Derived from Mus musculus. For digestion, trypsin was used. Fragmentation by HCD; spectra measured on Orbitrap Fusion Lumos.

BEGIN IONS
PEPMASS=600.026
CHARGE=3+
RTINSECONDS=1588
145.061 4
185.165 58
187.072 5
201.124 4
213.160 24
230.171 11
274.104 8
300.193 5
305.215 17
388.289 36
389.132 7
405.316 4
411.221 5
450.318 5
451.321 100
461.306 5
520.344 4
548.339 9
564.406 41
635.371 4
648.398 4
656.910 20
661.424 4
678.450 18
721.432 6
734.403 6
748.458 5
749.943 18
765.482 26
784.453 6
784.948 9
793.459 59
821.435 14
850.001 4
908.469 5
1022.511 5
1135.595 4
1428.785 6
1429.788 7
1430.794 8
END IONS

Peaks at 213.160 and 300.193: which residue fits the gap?
The two peaks differ by 87.033; this matches serine (S), residue mass 87.032.

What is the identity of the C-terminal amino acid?
K = lysine.

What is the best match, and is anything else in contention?
VLSGEDK[+304.2071]SNIK[+304.2071]
ID confidence: firm, 99%

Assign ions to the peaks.
ion	m/z
internal SG	145.061
a2	185.165
internal GE	187.072
internal LS	201.124
b2	213.160
internal SGE	274.104
b3	300.193
intact tag	305.215
internal SGED	389.132
y1	451.321
internal K[+304.2071]S	520.344
internal DK[+304.2071]	548.339
y2	564.406
internal DK[+304.2071]S	635.371
y6-NH3++	648.398
y6++	656.910
y3-NH3	661.424
y3	678.450
y7++	721.432
internal GEDK[+304.2071]	734.403
y4-NH3	748.458
y8++	749.943
y4	765.482
y9-H2O++	784.453
y9-NH3++	784.948
y9++	793.459
y10++	850.001

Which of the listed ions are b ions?
b2 and b3.

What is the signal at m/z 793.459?
The ion at m/z 793.459 is y9++, corresponding to the last 9 residues (SGEDKSNIK), charge 2+.

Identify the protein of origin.
Hemoglobin subunit alpha (Hba, P01942), residues 2 to 12; number of other genes with the same peptide: 7.

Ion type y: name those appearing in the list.
y1, y2, y3, y4, y6, y7, y8, y9 and y10.